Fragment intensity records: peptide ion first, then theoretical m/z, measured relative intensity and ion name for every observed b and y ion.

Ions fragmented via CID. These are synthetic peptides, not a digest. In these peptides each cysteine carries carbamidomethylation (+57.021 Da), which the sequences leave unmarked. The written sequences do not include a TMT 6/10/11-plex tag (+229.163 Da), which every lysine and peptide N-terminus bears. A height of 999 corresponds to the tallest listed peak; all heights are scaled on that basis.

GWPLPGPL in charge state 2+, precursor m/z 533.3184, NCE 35
1) 837.4821 : 50 b6
2) 683.4078 : 999 b4
3) 593.3657 : 50 y6
4) 473.2710 : 60 b2
5) 383.2289 : 919 y4
6) 229.1547 : 50 y2

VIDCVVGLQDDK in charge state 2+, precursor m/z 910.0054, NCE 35
1) 1490.7722 : 70 y11
2) 1443.7351 : 130 b11
3) 1377.6881 : 100 y10
4) 1328.7081 : 140 b10
5) 1262.6613 : 310 y9
6) 1213.6812 : 50 b9
7) 1102.6306 : 90 y8
8) 1085.6227 : 50 b8
9) 1003.5621 : 220 y7
10) 972.5386 : 110 b7
11) 915.5171 : 80 b6
12) 904.4937 : 70 y6
13) 847.4723 : 130 y5
14) 816.4487 : 470 b5
15) 734.3882 : 180 y4
16) 717.3802 : 320 b4
17) 689.3477 : 60 y10(2+)
18) 606.3297 : 140 y3
19) 557.3496 : 999 b3
20) 551.8189 : 20 y8(2+)
21) 491.3027 : 509 y2
22) 452.7505 : 20 y6(2+)
23) 442.3227 : 170 b2
24) 376.2757 : 739 y1
25) 329.2386 : 210 b1

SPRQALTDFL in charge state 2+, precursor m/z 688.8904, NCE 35
1) 1098.6105 : 20 b8
2) 1060.5786 : 50 y9
3) 983.5836 : 10 b7
4) 882.5359 : 20 b6
5) 623.3431 : 290 b9(2+)
6) 570.3561 : 20 b3
7) 549.8089 : 999 b8(2+)
8) 492.2954 : 40 b7(2+)
9) 441.7716 : 30 b6(2+)
10) 385.2296 : 10 b5(2+)
11) 317.2022 : 30 b1
12) 279.1703 : 10 y2